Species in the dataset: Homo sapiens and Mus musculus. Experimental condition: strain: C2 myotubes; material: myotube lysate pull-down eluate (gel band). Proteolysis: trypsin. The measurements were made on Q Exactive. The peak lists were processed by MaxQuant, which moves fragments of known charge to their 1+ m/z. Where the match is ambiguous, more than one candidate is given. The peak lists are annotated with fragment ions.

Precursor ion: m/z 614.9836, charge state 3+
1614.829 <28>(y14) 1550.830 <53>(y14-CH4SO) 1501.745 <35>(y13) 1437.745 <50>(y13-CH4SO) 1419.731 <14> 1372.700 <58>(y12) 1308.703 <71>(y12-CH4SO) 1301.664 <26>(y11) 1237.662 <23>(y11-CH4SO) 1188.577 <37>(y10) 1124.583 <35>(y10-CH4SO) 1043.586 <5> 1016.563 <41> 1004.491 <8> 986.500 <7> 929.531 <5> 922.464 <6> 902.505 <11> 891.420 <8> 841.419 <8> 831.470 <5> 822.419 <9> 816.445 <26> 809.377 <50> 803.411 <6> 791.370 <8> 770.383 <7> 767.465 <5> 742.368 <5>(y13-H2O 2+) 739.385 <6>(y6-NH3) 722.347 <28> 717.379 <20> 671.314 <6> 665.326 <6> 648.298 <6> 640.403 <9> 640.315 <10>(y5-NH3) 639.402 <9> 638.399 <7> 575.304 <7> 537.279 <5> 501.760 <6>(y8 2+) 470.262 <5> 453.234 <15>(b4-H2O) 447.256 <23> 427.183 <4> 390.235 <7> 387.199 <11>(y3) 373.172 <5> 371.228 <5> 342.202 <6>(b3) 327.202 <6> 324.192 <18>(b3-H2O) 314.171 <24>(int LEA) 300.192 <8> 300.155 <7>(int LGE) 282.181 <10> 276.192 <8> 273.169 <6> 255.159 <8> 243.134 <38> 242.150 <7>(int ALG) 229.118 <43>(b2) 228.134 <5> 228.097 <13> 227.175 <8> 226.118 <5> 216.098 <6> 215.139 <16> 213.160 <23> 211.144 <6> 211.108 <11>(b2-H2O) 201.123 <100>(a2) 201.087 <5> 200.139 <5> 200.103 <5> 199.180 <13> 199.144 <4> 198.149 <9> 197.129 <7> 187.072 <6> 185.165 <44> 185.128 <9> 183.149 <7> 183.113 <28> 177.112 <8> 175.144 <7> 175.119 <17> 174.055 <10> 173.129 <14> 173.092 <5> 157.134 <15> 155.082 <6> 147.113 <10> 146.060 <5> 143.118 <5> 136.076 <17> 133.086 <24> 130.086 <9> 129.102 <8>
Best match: EVLEALGEVM(ox)VNRPRD (confidence 90%)
Formula: C77H131N23O27S
Calculated monoisotopic mass: 1841.9305 Da
Intensity explained: 45%
Bond coverage: 7 of 15
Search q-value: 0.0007
From protein: ATP-binding cassette sub-family F member 1 (Abcf1, Q6P542)
Taxon: Mus musculus
Measured neutral mass: 1841.929 Da
Residues the ladder does not order: E1-V2, G7-E8, V9-R13, P14-D16